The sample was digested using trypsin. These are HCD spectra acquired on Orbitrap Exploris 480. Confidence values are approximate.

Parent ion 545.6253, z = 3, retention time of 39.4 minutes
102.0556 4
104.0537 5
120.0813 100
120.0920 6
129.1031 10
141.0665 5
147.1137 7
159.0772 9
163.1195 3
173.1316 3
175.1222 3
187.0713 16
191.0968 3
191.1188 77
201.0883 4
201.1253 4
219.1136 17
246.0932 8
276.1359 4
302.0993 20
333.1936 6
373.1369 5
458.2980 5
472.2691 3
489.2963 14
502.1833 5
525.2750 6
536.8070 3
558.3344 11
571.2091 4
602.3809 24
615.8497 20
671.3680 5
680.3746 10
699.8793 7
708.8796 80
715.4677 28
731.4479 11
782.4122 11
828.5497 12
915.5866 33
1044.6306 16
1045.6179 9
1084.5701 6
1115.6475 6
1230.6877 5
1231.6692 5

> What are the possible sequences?
AFGEDAESLLLRWK
Confidence: high

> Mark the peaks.
y1+ (147.1137), y2+ (333.1936), y3+ (489.2963), y4+ (602.3809), y5+ (715.4677), y6+ (828.5497), y7+ (915.5866), y7++ (458.2980), y8+ (1044.6306), y9+ (1115.6475), y9++ (558.3344), y10+ (1230.6877), y10++ (615.8497), y11++ (680.3746), y12++ (708.8796), y13++ (782.4122), b2+ (219.1136), b3+ (276.1359), y1-H2O+ (129.1031), y3-NH3+ (472.2691), y11-H2O++ (671.3680), y12-H2O++ (699.8793), a2+ (191.1188), int(GE-CO) (159.0772), int(GE) (187.0713), int(AE) (201.0883), int(SL) (201.1253), int(GED) (302.0993), int(GEDA) (373.1369), imm. E (102.0556), imm. F (120.0813)

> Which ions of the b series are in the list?
b2 and b3.

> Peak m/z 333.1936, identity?
For m/z 333.1936, the assignment is y2+: the last 2 residues (WK), charge 1+.

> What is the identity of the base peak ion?
m/z 120.0813 is identified as imm. F, representing the immonium ion of phenylalanine.